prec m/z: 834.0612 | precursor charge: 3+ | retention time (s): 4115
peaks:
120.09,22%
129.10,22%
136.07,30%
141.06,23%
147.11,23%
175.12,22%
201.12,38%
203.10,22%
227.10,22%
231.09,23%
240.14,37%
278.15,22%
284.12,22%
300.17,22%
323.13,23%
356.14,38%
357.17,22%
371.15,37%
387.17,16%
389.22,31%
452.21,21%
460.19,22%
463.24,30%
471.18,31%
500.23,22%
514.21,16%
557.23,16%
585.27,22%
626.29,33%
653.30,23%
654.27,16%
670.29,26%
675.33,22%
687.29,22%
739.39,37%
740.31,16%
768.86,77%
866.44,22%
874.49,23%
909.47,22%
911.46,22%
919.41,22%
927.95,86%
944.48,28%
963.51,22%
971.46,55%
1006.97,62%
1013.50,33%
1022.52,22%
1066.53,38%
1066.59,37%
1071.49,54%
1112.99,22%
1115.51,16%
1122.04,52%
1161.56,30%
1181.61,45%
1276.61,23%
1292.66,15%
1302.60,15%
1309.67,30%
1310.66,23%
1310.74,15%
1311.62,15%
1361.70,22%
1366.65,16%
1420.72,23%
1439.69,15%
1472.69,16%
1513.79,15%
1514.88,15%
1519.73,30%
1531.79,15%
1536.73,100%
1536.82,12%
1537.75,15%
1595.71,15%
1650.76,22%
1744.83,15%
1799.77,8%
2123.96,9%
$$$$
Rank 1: GTVTEASGFNPEEDAQKLYNAMK (firm)
Modified residues: none | Molecular formula: C107H166N28O39S | Theoretical neutral mass: 2499.1588 Da | Precursor error: +1.2 ppm | Cleavages seen: 14 of 22 | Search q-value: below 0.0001 | Neutral mass: 2499.162 Da | Order taken from the database: G1-V3, G8-F9, A15-K17, Y19-M22
Peaks accounted for: y1-H2O (129.10), imm(Y) (136.07), y1 (147.11), b3-H2O (240.14), y5 (626.29), y6 (739.39), y13++ (768.86), y16-NH3++ (919.41), y16++ (927.95), y17++ (971.46), y18++ (1006.97), y9 (1066.59), y19++ (1071.49), y20-H2O++ (1112.99), y20++ (1122.04), y10 (1181.61), y11-H2O (1292.66), y11 (1310.66), y12 (1439.69), y13-NH3 (1519.73), y13 (1536.73), y14 (1650.76), y19-H2O (2123.96)

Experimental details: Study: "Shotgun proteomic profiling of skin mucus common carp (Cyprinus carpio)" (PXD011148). The sample was sourced from Cyprinus carpio. Sample conditions: material: skin mucus; treatment: Ichthyophthirius multifiliis exposure by cohabitation; time: 9 days post-exposure; group: exposed 9 days. Digest: trypsin. Acquisition instrument: TripleTOF 5600.